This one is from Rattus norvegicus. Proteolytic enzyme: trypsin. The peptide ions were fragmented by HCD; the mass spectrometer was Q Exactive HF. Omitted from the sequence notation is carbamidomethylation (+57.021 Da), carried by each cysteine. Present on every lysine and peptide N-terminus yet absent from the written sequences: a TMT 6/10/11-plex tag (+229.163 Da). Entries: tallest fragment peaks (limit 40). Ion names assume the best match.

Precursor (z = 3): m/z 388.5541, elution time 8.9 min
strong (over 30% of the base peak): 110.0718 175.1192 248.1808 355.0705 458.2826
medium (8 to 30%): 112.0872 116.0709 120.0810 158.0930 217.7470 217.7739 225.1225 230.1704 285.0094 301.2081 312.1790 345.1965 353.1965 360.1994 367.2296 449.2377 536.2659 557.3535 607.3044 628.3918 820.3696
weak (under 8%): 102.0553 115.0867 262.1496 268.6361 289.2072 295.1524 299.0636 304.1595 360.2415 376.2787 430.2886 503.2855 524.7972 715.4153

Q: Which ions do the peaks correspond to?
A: y1 +R at 175.1192 | y2 +H at 312.1790 | y3 +H at 449.2377 | y3 2+ at 225.1225 | y4 +S at 536.2659 | y4 2+ at 268.6361 | y5 +A at 607.3044 | y5 2+ at 304.1595 | b1 +D at 345.1965 | b2 +L at 458.2826 | b3 +V at 557.3535 | b4 +A at 628.3918 | b5 +S at 715.4153 | y1-NH3 at 158.0930 | y2-NH3 at 295.1524 | a2 at 430.2886 | imm. H at 110.0718 | imm. R-NH3 at 112.0872 | tag ion at 230.1704

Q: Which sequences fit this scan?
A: DLVASHHR
ID confidence: 99%

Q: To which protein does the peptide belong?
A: Nicotinamide-nucleotide adenylyltransferase (Nmnat3, F7F588), residues 57 to 64; it is shared, with other genes numbering 1.

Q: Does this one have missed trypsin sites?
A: None were missed.